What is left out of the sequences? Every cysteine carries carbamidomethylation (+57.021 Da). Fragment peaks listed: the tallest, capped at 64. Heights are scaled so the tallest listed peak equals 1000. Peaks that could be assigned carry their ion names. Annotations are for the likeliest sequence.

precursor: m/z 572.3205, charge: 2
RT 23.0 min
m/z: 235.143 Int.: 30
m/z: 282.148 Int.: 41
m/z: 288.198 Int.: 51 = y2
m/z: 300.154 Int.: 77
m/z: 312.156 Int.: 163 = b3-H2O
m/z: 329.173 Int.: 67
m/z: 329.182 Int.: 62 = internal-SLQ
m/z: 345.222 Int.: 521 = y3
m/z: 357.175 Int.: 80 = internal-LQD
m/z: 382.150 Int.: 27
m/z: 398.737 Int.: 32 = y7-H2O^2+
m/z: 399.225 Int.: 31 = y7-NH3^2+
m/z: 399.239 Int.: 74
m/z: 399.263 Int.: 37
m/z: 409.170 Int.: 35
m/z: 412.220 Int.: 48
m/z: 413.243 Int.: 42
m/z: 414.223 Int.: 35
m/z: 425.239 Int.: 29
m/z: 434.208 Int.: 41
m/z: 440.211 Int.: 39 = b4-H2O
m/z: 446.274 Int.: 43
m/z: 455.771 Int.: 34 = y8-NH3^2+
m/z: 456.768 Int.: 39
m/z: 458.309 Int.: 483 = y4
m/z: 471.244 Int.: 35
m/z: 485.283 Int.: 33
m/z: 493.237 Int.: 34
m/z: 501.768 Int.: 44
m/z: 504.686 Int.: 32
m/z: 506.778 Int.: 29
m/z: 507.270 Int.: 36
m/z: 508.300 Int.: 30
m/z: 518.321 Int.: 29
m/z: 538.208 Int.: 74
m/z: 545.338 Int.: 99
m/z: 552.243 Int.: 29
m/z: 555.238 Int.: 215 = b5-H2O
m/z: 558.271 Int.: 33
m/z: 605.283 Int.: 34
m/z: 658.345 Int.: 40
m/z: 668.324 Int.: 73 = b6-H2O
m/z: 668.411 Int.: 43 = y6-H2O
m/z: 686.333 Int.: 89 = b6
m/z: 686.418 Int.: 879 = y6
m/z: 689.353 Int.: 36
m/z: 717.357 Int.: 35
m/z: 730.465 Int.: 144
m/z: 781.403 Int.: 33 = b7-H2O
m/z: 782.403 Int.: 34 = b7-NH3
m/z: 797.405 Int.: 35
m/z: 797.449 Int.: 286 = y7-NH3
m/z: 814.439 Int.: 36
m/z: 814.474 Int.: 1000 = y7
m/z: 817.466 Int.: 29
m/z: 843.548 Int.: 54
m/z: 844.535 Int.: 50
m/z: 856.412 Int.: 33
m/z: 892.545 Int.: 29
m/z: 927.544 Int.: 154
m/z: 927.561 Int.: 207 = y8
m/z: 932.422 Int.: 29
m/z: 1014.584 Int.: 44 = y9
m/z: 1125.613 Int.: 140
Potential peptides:
* ESLQDLLGLR - 99%
Modified residues: none
Explained intensity: 68%
Bond coverage: 7 of 9
Source protein: ATP-dependent nuclease subunit B-like protein (Amuc_1562, B2ULJ6)
Protein positions: 941-950
Residues the ladder does not order: D5-L6, L9-R10

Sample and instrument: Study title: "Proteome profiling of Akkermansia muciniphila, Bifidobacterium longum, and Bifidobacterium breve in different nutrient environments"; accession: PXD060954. Organism(s): Akkermansia muciniphila ATCC BAA-835. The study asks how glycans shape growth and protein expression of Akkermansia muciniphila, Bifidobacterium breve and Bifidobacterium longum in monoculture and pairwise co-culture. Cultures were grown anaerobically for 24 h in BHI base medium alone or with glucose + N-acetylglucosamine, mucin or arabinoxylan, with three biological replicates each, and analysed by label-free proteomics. Sample details: strain: ATCC BAA-835; treatment: monoculture; medium: BHI base medium; material: cell pellet; time: 24 h. Enzyme: trypsin. The instrument in this experiment was timsTOF Pro.